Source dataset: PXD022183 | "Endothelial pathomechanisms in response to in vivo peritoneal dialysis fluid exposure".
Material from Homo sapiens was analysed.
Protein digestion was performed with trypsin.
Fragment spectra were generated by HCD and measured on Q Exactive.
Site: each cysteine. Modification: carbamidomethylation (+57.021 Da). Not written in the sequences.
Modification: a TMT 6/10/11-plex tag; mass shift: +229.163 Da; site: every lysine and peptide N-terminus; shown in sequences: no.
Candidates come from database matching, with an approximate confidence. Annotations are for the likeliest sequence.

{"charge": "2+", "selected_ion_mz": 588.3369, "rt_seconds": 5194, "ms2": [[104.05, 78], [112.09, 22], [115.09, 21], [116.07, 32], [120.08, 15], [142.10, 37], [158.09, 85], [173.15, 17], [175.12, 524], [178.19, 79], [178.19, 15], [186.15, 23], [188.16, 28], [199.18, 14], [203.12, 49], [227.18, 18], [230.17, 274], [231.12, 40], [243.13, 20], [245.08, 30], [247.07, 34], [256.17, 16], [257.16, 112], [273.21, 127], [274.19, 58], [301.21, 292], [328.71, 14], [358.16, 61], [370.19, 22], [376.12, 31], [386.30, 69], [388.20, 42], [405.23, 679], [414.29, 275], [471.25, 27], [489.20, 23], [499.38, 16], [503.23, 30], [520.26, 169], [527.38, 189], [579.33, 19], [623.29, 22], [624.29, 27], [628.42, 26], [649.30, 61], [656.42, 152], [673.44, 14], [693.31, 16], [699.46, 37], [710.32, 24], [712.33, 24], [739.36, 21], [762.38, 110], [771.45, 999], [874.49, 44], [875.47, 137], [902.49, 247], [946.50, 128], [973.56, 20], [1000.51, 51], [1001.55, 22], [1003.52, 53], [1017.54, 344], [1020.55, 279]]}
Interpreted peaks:
175.12  y1
274.19  y2
405.23  y3
520.26  y4
649.30  y5
762.38  y6
875.47  y7
301.21  b1
414.29  b2
527.38  b3
656.42  b4
771.45  b5
902.49  b6
1001.55  b7
158.09  y1-NH3
257.16  y2-NH3
388.20  y3-NH3
503.23  y4-NH3
273.21  a1
386.30  a2
499.38  a3
628.42  a4
874.49  a6
973.56  a7
579.33  parent-H2O++
199.18  IL-CO internal
203.12  MV-CO internal
227.18  IL internal
231.12  MV internal
243.13  LE internal
245.08  ED internal
247.07  DM internal
358.16  LED internal
376.12  EDM internal
471.25  ILED internal
489.20  LEDM internal
104.05  imm M
112.09  imm R-NH3
230.17  whole tag
Suggested sequence: AILEDMVR
Estimated confidence: firm
Lower-ranked matches: none
PTMs: only the fixed ones; Stretches of unproven order: none